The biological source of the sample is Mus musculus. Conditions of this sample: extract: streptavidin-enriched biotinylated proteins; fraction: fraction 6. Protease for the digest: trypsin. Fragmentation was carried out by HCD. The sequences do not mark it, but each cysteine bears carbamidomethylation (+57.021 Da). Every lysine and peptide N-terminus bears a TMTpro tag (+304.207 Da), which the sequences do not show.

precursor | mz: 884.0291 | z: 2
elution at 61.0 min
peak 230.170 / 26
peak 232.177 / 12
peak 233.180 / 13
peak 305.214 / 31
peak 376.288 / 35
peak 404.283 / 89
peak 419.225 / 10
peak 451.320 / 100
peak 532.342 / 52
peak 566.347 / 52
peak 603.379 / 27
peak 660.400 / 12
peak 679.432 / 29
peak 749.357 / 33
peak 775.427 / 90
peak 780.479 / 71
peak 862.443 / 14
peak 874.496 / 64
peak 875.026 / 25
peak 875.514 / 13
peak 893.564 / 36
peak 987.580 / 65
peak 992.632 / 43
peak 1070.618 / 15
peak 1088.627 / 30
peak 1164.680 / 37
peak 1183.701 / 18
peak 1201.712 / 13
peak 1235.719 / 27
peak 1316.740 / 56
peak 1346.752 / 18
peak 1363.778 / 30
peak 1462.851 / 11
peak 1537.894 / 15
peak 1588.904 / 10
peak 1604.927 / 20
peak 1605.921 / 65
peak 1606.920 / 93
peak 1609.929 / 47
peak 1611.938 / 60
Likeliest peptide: VQAGDVITIDK
P(correct): 0.99
Runners-up: none
Modifications: only the fixed ones | Calculated monoisotopic mass: 1766.0435 Da | Error: +0.1 ppm | Explained intensity: 72% | Residues the ladder does not order: none
Matched peaks:
peak 230.170 / 26 ?
peak 232.177 / 12 ?
peak 233.180 / 13 ?
peak 305.214 / 31 cleaved tag
peak 376.288 / 35 a1
peak 404.283 / 89 b1
peak 419.225 / 10 ?
peak 451.320 / 100 y1
peak 532.342 / 52 b2
peak 566.347 / 52 y2
peak 603.379 / 27 b3
peak 660.400 / 12 b4
peak 679.432 / 29 y3
peak 749.357 / 33 ?
peak 775.427 / 90 b5
peak 780.479 / 71 y4
peak 862.443 / 14 ?
peak 874.496 / 64 b6
peak 875.026 / 25 p-H2O(2+)
peak 875.514 / 13 p-NH3(2+)
peak 893.564 / 36 y5
peak 987.580 / 65 b7
peak 992.632 / 43 y6
peak 1070.618 / 15 b8-H2O
peak 1088.627 / 30 b8
peak 1164.680 / 37 y8
peak 1183.701 / 18 b9-H2O
peak 1201.712 / 13 b9
peak 1235.719 / 27 y9
peak 1316.740 / 56 b10
peak 1346.752 / 18 y10-NH3
peak 1363.778 / 30 y10
peak 1462.851 / 11 ?
peak 1537.894 / 15 ?
peak 1588.904 / 10 ?
peak 1604.927 / 20 ?
peak 1605.921 / 65 ?
peak 1606.920 / 93 ?
peak 1609.929 / 47 ?
peak 1611.938 / 60 ?